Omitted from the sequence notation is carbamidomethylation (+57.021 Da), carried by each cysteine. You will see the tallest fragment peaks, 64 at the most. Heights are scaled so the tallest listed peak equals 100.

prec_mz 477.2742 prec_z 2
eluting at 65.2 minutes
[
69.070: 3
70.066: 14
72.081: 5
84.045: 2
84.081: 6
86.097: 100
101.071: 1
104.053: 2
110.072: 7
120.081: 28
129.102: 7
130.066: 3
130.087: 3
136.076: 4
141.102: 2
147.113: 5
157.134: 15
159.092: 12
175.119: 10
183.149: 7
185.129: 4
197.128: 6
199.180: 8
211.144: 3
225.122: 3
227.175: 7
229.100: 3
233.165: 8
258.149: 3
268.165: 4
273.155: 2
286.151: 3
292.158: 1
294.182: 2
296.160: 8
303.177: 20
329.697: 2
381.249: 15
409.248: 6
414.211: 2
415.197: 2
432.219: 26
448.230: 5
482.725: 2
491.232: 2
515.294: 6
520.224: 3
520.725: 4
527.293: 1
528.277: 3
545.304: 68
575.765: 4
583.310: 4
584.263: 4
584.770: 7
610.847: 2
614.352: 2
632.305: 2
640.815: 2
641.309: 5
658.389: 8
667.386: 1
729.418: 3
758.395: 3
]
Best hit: [Gln->pyro-Glu]-QLAILEQR 99%
Calculated mass: 952.5342 Da | Mass error: -0.3 ppm | Matched intensity: 64% | Bonds covered: 6 of 7 | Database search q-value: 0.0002 | Source protein: ATPase V1 complex subunit H C-terminal domain-containing protein (PSYICH_LOCUS10619, A0A9P0D3Q9) | Protein positions: 350-357 | Species: Psylliodes chrysocephalus
Identified fragments:
mz,ion
84.05,a1
86.10,L/I immonium
101.07,Q immonium
157.13,LA-CO internal
175.12,y1
185.13,LA internal
197.13,a2
199.18,IL-CO internal
225.12,b2
227.18,IL internal
268.17,a3
273.16,y4^2
286.15,y2-NH3
296.16,b3
303.18,y2
329.70,y5^2
381.25,a4
409.25,b4
414.21,y3-H2O
415.20,y3-NH3
432.22,y3
527.29,y4-H2O
528.28,y4-NH3
545.30,y4
658.39,y5
729.42,y6

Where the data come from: The sample is from Psylliodes chrysocephalus. Sample conditions: material: whole body, adult females (pool of 4). Cleavage enzyme: trypsin. The peptide ions were fragmented by HCD; the mass spectrometer was Q Exactive.